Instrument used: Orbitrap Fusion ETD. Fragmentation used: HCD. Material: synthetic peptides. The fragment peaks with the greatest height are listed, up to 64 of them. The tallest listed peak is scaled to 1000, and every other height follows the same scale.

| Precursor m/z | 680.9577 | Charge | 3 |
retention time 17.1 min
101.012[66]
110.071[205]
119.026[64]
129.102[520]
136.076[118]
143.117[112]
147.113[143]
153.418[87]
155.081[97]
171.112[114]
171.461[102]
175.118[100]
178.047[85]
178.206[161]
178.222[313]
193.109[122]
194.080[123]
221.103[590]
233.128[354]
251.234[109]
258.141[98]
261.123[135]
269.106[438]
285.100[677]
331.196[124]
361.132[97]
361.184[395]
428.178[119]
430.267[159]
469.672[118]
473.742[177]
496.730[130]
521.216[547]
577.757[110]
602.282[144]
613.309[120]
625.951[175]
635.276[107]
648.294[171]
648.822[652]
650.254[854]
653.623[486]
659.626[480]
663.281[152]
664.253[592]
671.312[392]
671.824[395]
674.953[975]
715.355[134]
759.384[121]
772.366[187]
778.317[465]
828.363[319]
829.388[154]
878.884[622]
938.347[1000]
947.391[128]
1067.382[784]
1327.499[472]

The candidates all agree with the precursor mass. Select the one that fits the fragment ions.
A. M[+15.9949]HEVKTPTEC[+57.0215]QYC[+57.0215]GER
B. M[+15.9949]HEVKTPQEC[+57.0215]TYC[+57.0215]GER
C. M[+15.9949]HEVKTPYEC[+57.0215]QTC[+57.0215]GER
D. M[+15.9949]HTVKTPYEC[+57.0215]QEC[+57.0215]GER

(D)

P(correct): 98%
Peak identities:
immonium H: 110.07
immonium Y: 136.08
y1: 175.12
b2-CH4SO: 221.10
int PY-CO: 233.13
int PY: 261.12
b2: 285.10
y3: 361.18
int TVKT: 430.27
y7++: 469.67
y4: 521.22
b5: 613.31
y5: 650.25
prec-CH4SO+++: 659.63
y10++: 664.25
prec-H2O+++: 674.95
y6: 778.32
y13++: 828.36
y14++: 878.88
y7: 938.35
y8: 1067.38
y10: 1327.50